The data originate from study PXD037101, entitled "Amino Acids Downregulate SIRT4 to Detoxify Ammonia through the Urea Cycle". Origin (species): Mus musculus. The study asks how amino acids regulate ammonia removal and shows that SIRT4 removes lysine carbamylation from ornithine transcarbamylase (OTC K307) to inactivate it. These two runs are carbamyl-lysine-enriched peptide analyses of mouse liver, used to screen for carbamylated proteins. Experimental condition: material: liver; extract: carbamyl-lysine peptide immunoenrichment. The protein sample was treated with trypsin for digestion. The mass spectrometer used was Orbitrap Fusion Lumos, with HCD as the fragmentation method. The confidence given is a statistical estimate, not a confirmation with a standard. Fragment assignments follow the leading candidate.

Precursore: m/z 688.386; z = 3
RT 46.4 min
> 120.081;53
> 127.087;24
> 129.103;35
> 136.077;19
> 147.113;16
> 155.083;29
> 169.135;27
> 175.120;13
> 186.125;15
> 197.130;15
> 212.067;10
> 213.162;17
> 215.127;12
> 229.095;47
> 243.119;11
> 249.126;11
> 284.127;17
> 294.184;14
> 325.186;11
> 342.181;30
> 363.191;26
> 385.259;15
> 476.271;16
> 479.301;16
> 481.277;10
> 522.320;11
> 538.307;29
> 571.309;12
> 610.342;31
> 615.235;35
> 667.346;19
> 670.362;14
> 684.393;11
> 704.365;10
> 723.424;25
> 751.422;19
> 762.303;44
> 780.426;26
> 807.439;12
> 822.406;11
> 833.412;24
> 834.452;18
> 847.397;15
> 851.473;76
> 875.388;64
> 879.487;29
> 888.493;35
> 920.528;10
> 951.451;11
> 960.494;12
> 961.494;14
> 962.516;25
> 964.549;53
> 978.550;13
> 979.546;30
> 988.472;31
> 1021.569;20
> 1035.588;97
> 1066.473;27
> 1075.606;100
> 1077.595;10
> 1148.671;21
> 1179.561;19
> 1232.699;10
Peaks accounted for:
immonium F 120.081
y1-18 129.103
y1 147.113
y2 294.184
y3 479.301
b5 571.309
y4 610.342
b6 684.393
y5 723.424
y6-17 834.452
y6 851.473
b8 888.493
y7-17 962.516
y7 979.546
y10 1232.699
Proposed sequence: IAKEEIFGPVQQIMK[Carbamidomethyl]FK - highly likely
Mods: carbamidomethylation on K15; Molecular formula: C96H155N23O25S; Explained intensity: 26%; Order not shown by the fragments: I1-E5, P9-V10